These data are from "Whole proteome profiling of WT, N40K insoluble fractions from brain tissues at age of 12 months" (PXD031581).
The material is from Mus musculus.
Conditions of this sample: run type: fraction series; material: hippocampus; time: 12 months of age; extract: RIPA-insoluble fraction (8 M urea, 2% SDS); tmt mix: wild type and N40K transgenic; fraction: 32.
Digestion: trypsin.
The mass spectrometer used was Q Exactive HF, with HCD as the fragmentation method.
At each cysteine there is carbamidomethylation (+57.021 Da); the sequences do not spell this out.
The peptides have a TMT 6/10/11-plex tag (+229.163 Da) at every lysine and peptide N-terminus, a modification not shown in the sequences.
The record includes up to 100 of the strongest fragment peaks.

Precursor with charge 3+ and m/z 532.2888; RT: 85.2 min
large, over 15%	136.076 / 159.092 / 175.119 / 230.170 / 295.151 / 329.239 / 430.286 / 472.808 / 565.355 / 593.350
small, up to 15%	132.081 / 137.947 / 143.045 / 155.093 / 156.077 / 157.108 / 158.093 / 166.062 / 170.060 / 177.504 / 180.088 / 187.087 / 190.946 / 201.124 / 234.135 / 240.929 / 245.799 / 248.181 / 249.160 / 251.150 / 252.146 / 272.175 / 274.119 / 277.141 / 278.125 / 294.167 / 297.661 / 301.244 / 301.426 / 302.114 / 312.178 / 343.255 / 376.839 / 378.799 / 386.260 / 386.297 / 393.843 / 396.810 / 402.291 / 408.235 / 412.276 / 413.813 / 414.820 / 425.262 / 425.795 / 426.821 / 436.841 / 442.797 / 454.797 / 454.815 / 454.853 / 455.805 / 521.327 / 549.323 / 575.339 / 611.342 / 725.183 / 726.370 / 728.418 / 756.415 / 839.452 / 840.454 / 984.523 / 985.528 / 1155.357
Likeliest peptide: VTYYLDWIHR - probable, 90%
Modified residues: only the fixed ones
Formula: C74[13C]4H112N17[15N]O18
Mass error: -3.8 ppm
Share of listed intensity explained: 71%
Precursor neutral mass: 1593.845 Da
What each peak is: 175.119 y1; 312.178 y2; 425.262 y3; 611.342 y4; 726.370 y5; 839.452 y6; 329.239 b1; 430.286 b2; 593.350 b3; 756.415 b4; 984.523 b6; 157.108 y1-H2O; 158.093 y1-NH3; 294.167 y2-H2O; 295.151 y2-NH3; 408.235 y3-NH3; 297.661 y4-NH3^2; 412.276 b2-H2O; 575.339 b3-H2O; 301.244 a1; 402.291 a2; 565.355 a3; 728.418 a4; 251.150 int IH; 274.119 int DW-CO; 302.114 int DW; 136.076 imm. Y; 159.092 imm. W; 230.170 whole tag; 840.454 y6 13C